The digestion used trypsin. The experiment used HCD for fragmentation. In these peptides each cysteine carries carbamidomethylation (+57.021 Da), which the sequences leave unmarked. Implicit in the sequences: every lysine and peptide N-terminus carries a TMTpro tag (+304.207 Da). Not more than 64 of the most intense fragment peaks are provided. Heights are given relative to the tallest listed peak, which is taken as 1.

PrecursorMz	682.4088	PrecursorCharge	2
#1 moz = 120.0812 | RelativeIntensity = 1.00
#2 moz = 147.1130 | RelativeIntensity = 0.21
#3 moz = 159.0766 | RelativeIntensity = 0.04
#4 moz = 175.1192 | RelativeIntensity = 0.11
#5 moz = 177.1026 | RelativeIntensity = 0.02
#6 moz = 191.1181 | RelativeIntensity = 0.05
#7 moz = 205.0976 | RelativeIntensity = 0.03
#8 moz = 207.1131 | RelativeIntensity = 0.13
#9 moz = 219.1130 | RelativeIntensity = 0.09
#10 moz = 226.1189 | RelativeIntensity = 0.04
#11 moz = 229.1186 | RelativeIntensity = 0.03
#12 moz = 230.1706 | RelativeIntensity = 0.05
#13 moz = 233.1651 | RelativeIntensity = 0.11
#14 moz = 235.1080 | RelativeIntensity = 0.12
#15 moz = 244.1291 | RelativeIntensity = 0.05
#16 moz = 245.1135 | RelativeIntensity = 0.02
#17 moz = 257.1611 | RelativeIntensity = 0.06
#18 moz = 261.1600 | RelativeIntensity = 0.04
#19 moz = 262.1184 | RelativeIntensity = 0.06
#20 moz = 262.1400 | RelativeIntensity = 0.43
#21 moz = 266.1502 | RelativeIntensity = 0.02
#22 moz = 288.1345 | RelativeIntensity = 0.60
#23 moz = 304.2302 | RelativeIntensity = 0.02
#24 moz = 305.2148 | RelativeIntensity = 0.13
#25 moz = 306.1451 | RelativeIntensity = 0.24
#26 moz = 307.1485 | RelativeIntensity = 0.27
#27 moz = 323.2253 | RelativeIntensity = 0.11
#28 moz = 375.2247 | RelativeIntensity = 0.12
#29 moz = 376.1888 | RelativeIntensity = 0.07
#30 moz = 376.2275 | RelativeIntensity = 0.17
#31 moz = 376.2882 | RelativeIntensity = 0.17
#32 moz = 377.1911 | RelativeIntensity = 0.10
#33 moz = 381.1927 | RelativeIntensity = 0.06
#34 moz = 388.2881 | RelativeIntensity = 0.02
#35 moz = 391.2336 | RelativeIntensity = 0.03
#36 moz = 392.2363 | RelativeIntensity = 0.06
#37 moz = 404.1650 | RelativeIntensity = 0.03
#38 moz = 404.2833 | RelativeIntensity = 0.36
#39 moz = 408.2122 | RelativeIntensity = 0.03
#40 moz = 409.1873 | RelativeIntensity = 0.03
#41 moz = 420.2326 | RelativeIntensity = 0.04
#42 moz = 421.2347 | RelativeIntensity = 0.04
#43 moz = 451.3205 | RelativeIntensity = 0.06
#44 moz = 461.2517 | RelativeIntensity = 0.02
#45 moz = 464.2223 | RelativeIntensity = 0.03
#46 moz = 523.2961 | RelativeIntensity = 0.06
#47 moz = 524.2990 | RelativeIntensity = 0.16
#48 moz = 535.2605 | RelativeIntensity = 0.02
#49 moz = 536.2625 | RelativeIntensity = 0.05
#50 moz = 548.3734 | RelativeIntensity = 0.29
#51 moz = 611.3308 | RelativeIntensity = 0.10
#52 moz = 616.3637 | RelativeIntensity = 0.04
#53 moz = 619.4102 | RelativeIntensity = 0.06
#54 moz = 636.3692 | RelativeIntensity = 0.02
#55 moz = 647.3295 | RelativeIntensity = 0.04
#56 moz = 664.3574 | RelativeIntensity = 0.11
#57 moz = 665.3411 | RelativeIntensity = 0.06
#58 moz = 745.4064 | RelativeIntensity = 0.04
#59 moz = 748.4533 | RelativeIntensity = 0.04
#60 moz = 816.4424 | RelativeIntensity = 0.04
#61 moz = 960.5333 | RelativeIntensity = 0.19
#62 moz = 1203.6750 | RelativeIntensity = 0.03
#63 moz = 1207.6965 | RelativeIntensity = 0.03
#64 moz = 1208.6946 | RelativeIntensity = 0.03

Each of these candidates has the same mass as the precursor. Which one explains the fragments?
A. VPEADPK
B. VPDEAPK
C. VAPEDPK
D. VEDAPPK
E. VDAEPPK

Answer: B

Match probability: 98%
Annotation: 404.2833 = b1, 548.3734 = y2, 960.5333 = y6, 376.2882 = a1, 305.2148 = whole tag, 451.3205 = y1, 619.4102 = y3, 748.4533 = y4, 816.4424 = b5, 745.4064 = b4, 616.3637 = b3